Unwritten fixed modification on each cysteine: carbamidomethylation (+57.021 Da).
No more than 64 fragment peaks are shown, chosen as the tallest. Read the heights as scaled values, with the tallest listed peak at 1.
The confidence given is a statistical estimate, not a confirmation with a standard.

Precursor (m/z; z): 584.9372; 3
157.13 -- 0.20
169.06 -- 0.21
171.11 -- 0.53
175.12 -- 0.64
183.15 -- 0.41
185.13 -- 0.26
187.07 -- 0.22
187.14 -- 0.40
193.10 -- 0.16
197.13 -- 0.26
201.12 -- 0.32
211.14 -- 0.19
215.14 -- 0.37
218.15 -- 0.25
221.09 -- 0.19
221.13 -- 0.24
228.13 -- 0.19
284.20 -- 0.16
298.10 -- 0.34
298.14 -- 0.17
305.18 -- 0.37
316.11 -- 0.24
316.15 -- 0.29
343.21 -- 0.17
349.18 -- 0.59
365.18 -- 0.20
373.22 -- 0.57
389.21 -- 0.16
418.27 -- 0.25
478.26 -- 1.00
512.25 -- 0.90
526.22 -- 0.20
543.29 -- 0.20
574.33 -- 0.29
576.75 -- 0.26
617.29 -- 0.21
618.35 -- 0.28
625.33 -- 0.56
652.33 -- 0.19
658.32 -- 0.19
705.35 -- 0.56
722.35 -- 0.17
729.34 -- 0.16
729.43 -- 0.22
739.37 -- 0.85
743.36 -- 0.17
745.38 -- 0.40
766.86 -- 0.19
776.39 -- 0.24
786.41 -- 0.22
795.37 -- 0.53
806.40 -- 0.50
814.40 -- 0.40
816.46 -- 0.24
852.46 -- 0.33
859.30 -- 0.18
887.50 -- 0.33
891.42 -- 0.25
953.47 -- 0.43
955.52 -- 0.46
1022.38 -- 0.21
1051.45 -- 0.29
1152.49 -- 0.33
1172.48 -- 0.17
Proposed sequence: YGNDDRDADLAELSAK, probability 90%
Modifications: none
Formula: C72H113N21O30
Calculated monoisotopic mass: 1751.7962 Da
Backbone bonds with an ion: 8 of 15
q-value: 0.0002
Residues the ladder does not order: N3-D4, D5-D9, A11-E12, A15-K16
Fragment matches: 795.37 y15 2+, 305.18 y3, 201.12 y2-NH3, 618.35 y6, 218.15 y2, 418.27 y4, 1022.38 b9, 652.33 y12 2+, 221.09 b2, 766.86 y14 2+, 193.10 a2
Probably mixed in: AVLSDITCDSDGKVDR/3 at m/z 584.28, with 171.11 b2, 175.12 y1, 284.20 b3, 389.21 y3, 574.33 y5, 776.39 y7, 891.42 y8, 1051.45 y9, 1152.49 y10

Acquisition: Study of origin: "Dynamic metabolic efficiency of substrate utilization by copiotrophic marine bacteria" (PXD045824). The study's record names Alteromonas macleodii and Ruegeria pomeroyi DSS-3. Recorded for this sample: strain: DSS-3; material: cells; medium: acetate. The digest was prepared with trypsin. Source instrument: Orbitrap Fusion.